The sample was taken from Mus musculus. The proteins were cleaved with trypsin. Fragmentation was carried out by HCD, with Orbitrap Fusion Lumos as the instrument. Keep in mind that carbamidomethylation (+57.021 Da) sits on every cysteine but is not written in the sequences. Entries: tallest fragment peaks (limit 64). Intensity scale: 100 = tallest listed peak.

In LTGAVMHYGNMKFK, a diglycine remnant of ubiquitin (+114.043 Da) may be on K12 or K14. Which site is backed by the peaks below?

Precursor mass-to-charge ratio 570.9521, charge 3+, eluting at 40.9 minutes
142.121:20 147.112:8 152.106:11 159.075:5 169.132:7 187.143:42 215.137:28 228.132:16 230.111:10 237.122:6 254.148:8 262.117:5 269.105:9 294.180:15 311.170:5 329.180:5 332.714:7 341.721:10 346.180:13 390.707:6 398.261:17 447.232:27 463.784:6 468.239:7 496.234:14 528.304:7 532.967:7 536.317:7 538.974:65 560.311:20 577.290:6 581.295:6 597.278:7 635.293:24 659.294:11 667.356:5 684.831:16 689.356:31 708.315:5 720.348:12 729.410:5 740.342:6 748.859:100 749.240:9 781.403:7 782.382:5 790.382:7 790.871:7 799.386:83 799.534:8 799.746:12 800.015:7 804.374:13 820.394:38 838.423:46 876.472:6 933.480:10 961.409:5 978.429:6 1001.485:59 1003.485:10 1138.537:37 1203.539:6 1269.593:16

The observation of y1 at 147.112 and y2 at 294.180 is consistent with K12 and inconsistent with K14. The modification is assigned to K12: LTGAVMHYGNMK(+114.04)FK.

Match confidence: 98%
Ions assigned: 748.859 (y12++), 799.386 (y13++), 1001.485 (y7), 838.423 (y6), 187.143 (a2), 1138.537 (y8), 215.137 (b2), 635.293 (y9++), 1269.593 (y9), 228.132 (int. GAV), 684.831 (y10++), 294.180 (y2), 720.348 (y11++), 230.111 (int. TGA), 269.105 (int. MH), 254.148 (b3-H2O), 147.112 (y1), 790.382 (y13-H2O++), 536.317 (y3), 790.871 (y13-NH3++), 781.403 (y5), 740.342 (y12-NH3++), 329.180 (int. TGAV), 159.075 (int. TG), 667.356 (y4)